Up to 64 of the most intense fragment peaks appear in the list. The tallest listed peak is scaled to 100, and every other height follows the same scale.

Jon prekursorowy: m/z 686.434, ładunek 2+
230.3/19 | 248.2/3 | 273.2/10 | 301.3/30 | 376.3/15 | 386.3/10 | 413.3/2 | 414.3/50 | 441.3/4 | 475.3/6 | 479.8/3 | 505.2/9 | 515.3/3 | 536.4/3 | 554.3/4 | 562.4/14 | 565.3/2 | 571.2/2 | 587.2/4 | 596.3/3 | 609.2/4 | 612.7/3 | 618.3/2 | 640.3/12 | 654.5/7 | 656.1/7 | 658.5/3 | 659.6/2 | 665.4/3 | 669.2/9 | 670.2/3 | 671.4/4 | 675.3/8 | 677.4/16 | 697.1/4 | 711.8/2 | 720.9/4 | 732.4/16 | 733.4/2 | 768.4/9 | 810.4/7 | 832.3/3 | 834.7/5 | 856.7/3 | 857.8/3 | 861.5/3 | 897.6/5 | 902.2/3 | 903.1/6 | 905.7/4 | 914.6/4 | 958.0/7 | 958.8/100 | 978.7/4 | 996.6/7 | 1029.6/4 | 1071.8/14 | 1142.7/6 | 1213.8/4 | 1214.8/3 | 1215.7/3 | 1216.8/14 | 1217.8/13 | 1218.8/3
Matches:
#1 [TMT6plex]-ALPEGLSVK[TMT6plex] (99%)
Modifications: a TMT 6/10/11-plex tag on the N-terminus and a TMT 6/10/11-plex tag on K9 | Molecular formula: C57[13C]8H112N12[15N]2O17 | Theoretical neutral mass: 1370.8539 Da | Observed mass: 1370.853 Da | Order taken from the database: none
Fragment annotation:
y1 +K[TMT6plex]: 376.3
y2 +V: 475.3
y3 +S: 562.4
y4 +L: 675.3
y5 +G: 732.4
y6 +E: 861.5
y7 +P: 958.8
y7 2+: 479.8
y8 +L: 1071.8
y8 2+: 536.4
b1 +[TMT6plex]-A: 301.3
b2 +L: 414.3
b4 +PE: 640.3
b6 +GL: 810.4
b7 +S: 897.6
b8 +V: 996.6
y4-NH3: 658.5
a1: 273.2
a2: 386.3
prec-H2O 2+: 677.4
y5 isotope: 733.4

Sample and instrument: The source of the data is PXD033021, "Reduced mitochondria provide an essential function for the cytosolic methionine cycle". The biological material was derived from Paratrimastix pyriformis. Experimental condition: material: cells; tmt channels: differential centrifugation subcellular fractions (LOPIT). Proteins were subjected to digestion with trypsin. Which instrument and fragmentation? Orbitrap Fusion and CID. Fragment m/z values are accurate only to about 0.5.